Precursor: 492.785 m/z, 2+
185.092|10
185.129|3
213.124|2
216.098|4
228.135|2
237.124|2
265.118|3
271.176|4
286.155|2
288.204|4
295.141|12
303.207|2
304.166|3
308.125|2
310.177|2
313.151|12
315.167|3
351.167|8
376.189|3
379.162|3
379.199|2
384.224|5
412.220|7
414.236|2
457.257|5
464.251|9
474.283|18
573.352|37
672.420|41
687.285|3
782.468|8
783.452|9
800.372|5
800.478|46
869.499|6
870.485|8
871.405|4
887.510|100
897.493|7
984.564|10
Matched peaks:
y2 288.204
y3 474.283
y4 573.352
y5 672.420
y6 800.478
y7 887.510
b2 185.092
b3 313.151
b4 412.220
y2-NH3 271.176
y3-NH3 457.257
y6-NH3 783.452
y7-H2O 869.499
y7-NH3 870.485
b3-H2O 295.141
a4 384.224
precursor 984.564
internal SQ 216.098
internal QV 228.135
internal VW 286.155
internal SQV 315.167
internal SQVV 414.236
Best match: PSQVVWIR
Confidence in the match: 99%
Runners-up: none found
Mods: none
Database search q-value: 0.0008
Protein: Large ribosomal subunit protein eL19A (RPL19A, P0CX82)
Species: Saccharomyces cerevisiae

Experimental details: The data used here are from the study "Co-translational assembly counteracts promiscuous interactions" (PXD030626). The sample under study is from Saccharomyces cerevisiae. Conditions of this sample: material: affinity pull-down eluate. Digestion: trypsin. For these measurements the instrument was Orbitrap Fusion Lumos. Fragment peaks have been charge-reduced to 1+ wherever their charge could be determined.